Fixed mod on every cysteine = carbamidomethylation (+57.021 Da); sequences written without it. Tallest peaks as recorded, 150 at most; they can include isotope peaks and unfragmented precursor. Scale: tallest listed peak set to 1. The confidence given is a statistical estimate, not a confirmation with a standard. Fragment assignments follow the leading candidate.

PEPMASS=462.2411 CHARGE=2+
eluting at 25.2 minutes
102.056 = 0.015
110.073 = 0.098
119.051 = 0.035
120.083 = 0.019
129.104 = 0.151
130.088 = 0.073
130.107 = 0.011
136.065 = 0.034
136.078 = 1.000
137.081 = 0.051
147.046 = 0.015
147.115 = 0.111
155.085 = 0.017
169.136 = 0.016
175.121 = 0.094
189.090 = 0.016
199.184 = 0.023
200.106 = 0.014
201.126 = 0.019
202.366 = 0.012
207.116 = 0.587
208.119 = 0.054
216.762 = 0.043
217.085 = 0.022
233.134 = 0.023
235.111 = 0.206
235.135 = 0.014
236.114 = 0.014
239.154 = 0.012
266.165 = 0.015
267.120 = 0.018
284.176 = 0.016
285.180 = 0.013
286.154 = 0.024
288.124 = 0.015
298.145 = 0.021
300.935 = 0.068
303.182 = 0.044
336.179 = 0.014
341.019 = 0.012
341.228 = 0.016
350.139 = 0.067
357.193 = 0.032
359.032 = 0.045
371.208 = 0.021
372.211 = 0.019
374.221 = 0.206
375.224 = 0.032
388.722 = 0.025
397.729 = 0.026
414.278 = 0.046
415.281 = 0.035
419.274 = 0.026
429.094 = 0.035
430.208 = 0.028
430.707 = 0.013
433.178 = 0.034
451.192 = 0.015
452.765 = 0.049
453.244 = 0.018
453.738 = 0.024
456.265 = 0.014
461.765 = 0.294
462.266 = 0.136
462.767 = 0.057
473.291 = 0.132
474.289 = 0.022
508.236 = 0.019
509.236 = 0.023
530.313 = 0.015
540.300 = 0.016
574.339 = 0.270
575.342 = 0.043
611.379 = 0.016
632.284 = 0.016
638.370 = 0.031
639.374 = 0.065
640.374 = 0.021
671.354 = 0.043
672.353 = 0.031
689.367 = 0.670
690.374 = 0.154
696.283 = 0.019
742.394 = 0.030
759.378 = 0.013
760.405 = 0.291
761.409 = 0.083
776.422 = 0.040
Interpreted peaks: 136.078 imm(Y); 137.081 imm(Y) iso1; 175.121 y1; 189.090 internal DT-28; 200.106 internal AQ; 201.126 internal TV; 207.116 a2; 208.119 a2 iso1; 217.085 internal DT; 235.111 b2; 236.114 b2 iso1; 286.154 y2-17; 288.124 internal ADT; 303.182 y2; 336.179 y6-18^2; 350.139 b3; 357.193 y3-17; 374.221 y3; 375.224 y3 iso1; 433.178 b4-18; 451.192 b4; 456.265 y4-17; 473.291 y4; 574.339 y5; 575.342 y5 iso1; 671.354 y6-18; 672.353 y6-18 iso1; 689.367 y6; 690.374 y6 iso1; 742.394 y7-18; 760.405 y7; 761.409 y7 iso1
Top hit: YADTVAQR [very strong, 99%]
Modifications: none | Elemental formula: C39H62N12O14 | Error: +18.2 ppm | Share of listed intensity explained: 67% | Neutral mass: 922.468 Da

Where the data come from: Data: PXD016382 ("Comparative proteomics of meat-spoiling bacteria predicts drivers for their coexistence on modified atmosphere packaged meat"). Recorded for this sample: material: bacterial cells; medium: meat simulation medium; time: exponential growth phase. Proteolytic enzyme: trypsin. The instrument in this experiment was Q Exactive HF-X; ions were fragmented by HCD.